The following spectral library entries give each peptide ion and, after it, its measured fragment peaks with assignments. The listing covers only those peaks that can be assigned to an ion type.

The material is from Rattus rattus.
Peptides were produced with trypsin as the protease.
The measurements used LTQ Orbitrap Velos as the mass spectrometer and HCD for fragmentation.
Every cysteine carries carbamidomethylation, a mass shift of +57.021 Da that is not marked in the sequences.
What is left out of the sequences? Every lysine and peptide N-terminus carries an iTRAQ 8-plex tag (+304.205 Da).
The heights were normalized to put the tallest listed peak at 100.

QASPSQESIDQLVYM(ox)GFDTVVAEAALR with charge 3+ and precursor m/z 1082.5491
136.076 19 imm(Y)
175.120 25 y1
316.155 14 int(SID)
357.176 15 int(IDQ)
430.278 28 y4
433.268 60 b1
504.306 54 b2
573.326 28 b3-H2O
591.338 100 b3
630.358 37 y6
729.424 32 y7
775.424 18 b5
828.511 17 y8
903.467 14 b6
929.547 21 y9
1032.525 20 b7
1044.574 22 y10
1101.543 30 b8-H2O
1102.531 18 b8-NH3
1119.563 16 b8
Match confidence: very strong, 99%

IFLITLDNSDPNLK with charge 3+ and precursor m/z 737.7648
184.108 8 int(PN-CO)
187.144 22 int(IT-CO)
197.129 7 int(IT-H2O)
202.082 7 int(NS)
212.103 35 int(PN)
215.139 12 int(IT)
230.078 8 int(DN)
261.160 6 int(FL)
305.210 21 whole tag
325.188 8 int(PNL)
330.168 5 int(TLD)
390.299 15 a1
418.294 98 b1
451.316 54 y1
537.368 18 a2
564.405 19 y2
565.362 100 b2
650.453 18 a3
661.418 7 y3-NH3
678.447 97 b3
775.496 30 y4
791.532 21 b4
874.570 17 b5-H2O
892.576 5 b5
Match confidence: very strong, 99%

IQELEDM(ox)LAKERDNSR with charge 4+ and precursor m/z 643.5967
101.071 16 imm(Q)
102.055 21 imm(E)
175.119 24 y1
305.210 23 whole tag
324.166 14 y5(2+)
376.194 49 y3
390.299 14 a1
418.294 100 b1
491.221 14 y4
546.353 44 b2
627.596 52 p-CH4SO(4+)
627.847 50 p-CH4SO(4+) 13C
631.840 11 y8-NH3(2+)
640.352 13 y8(2+)
675.396 68 b3
696.900 13 y9(2+)
1032.546 18 b6
Match confidence: very strong, 99%

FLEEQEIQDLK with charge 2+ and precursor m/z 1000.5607
305.208 16 whole tag
357.178 7 int(IQD)
424.282 35 a1
451.315 26 y1
452.277 100 b1
537.366 13 a2
564.400 18 y2
565.358 27 b2
666.411 7 a3
694.404 28 b3
823.445 16 b4
951.506 12 b5
1080.549 10 b6
Match confidence: very strong, 99%

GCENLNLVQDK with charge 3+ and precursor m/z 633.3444
200.140 15 int(NL-CO)
226.082 11 int(EN-H2O)
228.134 20 int(NL)
244.093 7 int(EN)
305.210 12 whole tag
338.699 12 y3-H2O(2+)
362.231 41 b1
451.316 44 y1
494.267 14 a2
522.262 37 b2
566.343 25 y2
623.310 11 a3
651.305 38 b3
676.391 9 y3-H2O
677.376 20 y3-NH3
694.402 14 y3
737.354 8 a4
765.348 100 b4
793.468 7 y4
850.438 12 a5
878.431 26 b5
975.447 7 b6-NH3
992.476 52 b6
Match confidence: very strong, 99%